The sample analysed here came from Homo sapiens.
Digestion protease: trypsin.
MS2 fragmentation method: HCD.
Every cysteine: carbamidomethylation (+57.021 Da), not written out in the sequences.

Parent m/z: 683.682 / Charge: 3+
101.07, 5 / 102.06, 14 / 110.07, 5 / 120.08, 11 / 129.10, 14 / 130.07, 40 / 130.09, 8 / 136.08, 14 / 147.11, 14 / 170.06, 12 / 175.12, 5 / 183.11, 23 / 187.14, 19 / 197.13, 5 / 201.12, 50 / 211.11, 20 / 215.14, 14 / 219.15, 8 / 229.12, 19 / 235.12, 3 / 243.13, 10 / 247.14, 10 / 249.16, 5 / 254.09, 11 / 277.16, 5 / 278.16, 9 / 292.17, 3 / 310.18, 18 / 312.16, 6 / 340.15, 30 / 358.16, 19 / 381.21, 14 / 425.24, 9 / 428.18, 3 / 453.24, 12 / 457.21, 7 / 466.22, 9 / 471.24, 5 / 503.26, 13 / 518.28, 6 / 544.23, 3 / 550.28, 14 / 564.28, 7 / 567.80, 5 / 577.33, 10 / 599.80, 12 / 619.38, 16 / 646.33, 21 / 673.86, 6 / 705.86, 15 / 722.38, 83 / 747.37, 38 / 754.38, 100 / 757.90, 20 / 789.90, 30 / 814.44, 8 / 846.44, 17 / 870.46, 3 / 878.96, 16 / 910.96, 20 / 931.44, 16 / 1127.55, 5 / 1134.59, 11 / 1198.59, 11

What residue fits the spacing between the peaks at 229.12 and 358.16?
Subtraction gives 129.04, which matches the residue mass of glutamate (E) (129.04).

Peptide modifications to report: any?
Yes, the peptide bears oxidation on M14.

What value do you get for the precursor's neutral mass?
Multiplying (m/z − 1.00728) by 3 gives a neutral mass of 2048.024 Da.

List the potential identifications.
EVELAPGASDRVTM[Oxidation]PVAYK
Probability: 0.99

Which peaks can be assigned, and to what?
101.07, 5 [unknown] / 102.06, 14 [a1] / 110.07, 5 [unknown] / 120.08, 11 [unknown] / 129.10, 14 [y1-H2O] / 130.07, 40 [unknown] / 130.09, 8 [y1-NH3] / 136.08, 14 [immonium Y] / 147.11, 14 [y1] / 170.06, 12 [unknown] / 175.12, 5 [unknown] / 183.11, 23 [unknown] / 187.14, 19 [unknown] / 197.13, 5 [int. PV] / 201.12, 50 [a2] / 211.11, 20 [b2-H2O] / 215.14, 14 [int. EL-CO] / 219.15, 8 [unknown] / 229.12, 19 [b2] / 235.12, 3 [unknown] / 243.13, 10 [int. EL] / 247.14, 10 [unknown] / 249.16, 5 [unknown] / 254.09, 11 [unknown] / 277.16, 5 [unknown] / 278.16, 9 [unknown] / 292.17, 3 [y2-H2O] / 310.18, 18 [y2] / 312.16, 6 [unknown] / 340.15, 30 [b3-H2O] / 358.16, 19 [b3] / 381.21, 14 [y3] / 425.24, 9 [unknown] / 428.18, 3 [int. PGASD] / 453.24, 12 [b4-H2O] / 457.21, 7 [unknown] / 466.22, 9 [unknown] / 471.24, 5 [b4] / 503.26, 13 [unknown] / 518.28, 6 [unknown] / 544.23, 3 [unknown] / 550.28, 14 [unknown] / 564.28, 7 [unknown] / 567.80, 5 [unknown] / 577.33, 10 [y5] / 599.80, 12 [unknown] / 619.38, 16 [unknown] / 646.33, 21 [unknown] / 673.86, 6 [y13-CH4SO++] / 705.86, 15 [y13++] / 722.38, 83 [y14-CH4SO++] / 747.37, 38 [unknown] / 754.38, 100 [y14++] / 757.90, 20 [y15-CH4SO++] / 789.90, 30 [y15++] / 814.44, 8 [y16-CH4SO++] / 846.44, 17 [y16++] / 870.46, 3 [unknown] / 878.96, 16 [y17-CH4SO++] / 910.96, 20 [y17++] / 931.44, 16 [unknown] / 1127.55, 5 [unknown] / 1134.59, 11 [unknown] / 1198.59, 11 [unknown]

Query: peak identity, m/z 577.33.
The peak at m/z 577.33 belongs to y5, i.e. the last 5 residues (PVAYK), charge 1+.

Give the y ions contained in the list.
y1, y2, y3, y5, y13, y14, y15, y16 and y17.